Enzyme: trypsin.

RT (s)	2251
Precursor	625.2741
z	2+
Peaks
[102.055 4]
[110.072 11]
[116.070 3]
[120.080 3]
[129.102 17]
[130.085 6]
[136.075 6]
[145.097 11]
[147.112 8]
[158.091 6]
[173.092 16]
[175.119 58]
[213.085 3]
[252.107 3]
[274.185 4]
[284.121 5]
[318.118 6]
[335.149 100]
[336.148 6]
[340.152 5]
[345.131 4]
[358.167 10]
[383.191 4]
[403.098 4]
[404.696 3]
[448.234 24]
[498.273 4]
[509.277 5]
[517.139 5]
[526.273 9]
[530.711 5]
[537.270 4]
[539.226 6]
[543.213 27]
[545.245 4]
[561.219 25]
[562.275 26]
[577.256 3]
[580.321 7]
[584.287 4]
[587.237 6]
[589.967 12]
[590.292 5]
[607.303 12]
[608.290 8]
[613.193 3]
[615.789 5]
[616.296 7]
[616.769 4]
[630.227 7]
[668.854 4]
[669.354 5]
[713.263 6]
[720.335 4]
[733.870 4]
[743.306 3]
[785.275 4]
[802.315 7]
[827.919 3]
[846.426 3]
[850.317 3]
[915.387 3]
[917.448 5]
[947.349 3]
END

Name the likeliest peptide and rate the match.
1. TALNHC[Trioxidation]NLC[Carbamidomethyl]R: 90%

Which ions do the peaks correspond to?
175.119 y1 +R; 335.149 y2 +C[Carbamidomethyl]; 448.234 y3 +L; 562.275 y4 +N; 713.263 y5 +C[Trioxidation]; 850.317 y6 +H; 539.226 y8++ +LN; 173.092 b2 +TA; 537.270 b5 +LNH; 802.315 b7 +C[Trioxidation]N; 915.387 b8 +L; 158.091 y1-NH3; 318.118 y2-NH3; 545.245 y4-NH3; 947.349 y7-NH3; 530.711 y8-NH3++; 383.191 b4-NH3; 785.275 b7-NH3; 145.097 a2; 616.769 parent-NH3++; 252.107 int. NH; 110.072 imm H

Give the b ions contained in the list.
b2, b5, b7 and b8.

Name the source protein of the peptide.
Dynamin-like GTPase OPA1, mitochondrial (Opa1, P58281), residues 848 to 857; it is shared, with other genes numbering 1.

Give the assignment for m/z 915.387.
For m/z 915.387, the assignment is b8: the first 8 residues (TALNHCNL), charge 1+.